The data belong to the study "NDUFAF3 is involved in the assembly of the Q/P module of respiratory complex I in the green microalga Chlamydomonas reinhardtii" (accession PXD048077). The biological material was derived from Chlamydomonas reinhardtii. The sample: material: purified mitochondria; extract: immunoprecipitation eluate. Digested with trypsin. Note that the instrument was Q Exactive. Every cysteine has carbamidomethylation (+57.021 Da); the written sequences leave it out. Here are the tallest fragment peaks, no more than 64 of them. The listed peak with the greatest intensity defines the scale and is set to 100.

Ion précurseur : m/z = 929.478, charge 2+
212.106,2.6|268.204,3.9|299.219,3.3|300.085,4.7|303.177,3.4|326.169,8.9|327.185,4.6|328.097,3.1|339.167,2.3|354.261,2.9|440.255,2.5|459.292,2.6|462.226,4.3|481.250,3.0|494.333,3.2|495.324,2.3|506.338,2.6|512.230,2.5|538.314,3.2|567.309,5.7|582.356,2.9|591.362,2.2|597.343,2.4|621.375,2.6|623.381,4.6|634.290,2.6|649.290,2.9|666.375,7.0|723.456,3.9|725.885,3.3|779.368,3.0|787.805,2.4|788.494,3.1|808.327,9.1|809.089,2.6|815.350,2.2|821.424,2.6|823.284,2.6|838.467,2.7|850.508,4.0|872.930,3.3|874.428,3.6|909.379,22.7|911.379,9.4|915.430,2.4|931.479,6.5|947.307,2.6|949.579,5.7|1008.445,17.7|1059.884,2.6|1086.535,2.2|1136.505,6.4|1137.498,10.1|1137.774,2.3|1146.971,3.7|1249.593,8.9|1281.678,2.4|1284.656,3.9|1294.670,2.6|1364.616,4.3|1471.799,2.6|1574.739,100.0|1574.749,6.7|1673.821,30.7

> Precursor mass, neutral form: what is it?
1856.941 Da. Working: subtract the proton mass 1.00728 from the m/z, then multiply by 2.

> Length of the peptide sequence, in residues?
Its length is 17 residues.

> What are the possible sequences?
LAVPLDLQVTACDADTR
Match confidence: very high
Competing matches: n/a

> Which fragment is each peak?
1673.82 [y15] | 909.38 [y8] | 1008.45 [y9] | 808.33 [y7] | 1249.59 [y11] | 1574.75 [y14] | 1136.51 [y10] | 949.58 [b9] | 1364.62 [y12] | 462.23 [y4] | 850.51 [b8] | 872.93 [y16++] | 494.33 [b5] | 779.37 [y14-NH3++] | 1281.68 [b12]

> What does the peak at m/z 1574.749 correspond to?
Identity of m/z 1574.749: y14 - the last 14 residues (PLDLQVTACDADTR), charge 1+.

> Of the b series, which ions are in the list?
b5, b8, b9 and b12.